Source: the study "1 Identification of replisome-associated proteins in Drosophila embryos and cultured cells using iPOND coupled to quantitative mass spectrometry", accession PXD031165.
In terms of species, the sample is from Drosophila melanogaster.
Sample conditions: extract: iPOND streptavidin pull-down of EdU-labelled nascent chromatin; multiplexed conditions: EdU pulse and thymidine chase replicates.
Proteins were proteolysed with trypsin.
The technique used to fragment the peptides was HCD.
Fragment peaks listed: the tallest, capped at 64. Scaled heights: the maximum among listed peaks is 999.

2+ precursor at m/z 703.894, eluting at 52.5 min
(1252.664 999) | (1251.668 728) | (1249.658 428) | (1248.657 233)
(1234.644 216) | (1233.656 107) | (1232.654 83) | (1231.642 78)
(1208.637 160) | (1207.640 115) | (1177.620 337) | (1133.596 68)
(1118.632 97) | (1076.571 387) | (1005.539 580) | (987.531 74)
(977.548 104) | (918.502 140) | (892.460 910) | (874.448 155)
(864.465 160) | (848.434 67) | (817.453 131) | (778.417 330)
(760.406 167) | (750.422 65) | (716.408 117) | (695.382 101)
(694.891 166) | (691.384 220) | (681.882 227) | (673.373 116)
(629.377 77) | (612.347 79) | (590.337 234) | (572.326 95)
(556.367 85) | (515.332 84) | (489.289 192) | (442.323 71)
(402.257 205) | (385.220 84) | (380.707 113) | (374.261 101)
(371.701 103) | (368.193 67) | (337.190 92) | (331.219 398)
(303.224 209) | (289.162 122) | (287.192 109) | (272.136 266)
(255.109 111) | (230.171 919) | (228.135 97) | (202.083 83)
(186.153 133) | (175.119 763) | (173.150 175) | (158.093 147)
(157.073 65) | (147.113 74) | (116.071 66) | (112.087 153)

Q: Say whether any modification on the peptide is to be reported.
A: Yes, it has a TMT 6/10/11-plex tag on the N-terminus.

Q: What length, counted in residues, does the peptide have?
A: It has 11 residues.

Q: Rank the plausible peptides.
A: (tmt)-TASTTSNLLNR
P(correct): 99%

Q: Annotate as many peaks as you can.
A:
- 112.087: imm(R-NH3)
- 158.093: y(1)-NH3
- 175.119: y(1)
- 202.083: int. SN
- 228.135: int. NL
- 230.171: tag ion
- 272.136: y(2)-NH3
- 289.162: y(2)
- 303.224: a(1)
- 331.219: b(1)
- 374.261: a(2)
- 385.220: y(3)-NH3
- 402.257: b(2)
- 489.289: b(3)
- 515.332: y(4)
- 572.326: b(4)-H2O
- 590.337: b(4)
- 612.347: y(5)-NH3
- 629.377: y(5)
- 673.373: b(5)-H2O
- 691.384: b(5)
- 694.891: prec-H2O 2+
- 695.382: prec-NH3 2+
- 716.408: y(6)
- 750.422: a(6)
- 760.406: b(6)-H2O
- 778.417: b(6)
- 817.453: y(7)
- 864.465: a(7)
- 874.448: b(7)-H2O
- 892.460: b(7)
- 918.502: y(8)
- 977.548: a(8)
- 987.531: b(8)-H2O
- 1005.539: b(8)
- 1076.571: y(10)
- 1118.632: b(9)

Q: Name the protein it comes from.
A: Cullin-4A (Cul4, Q5BI50), residues 77 to 87.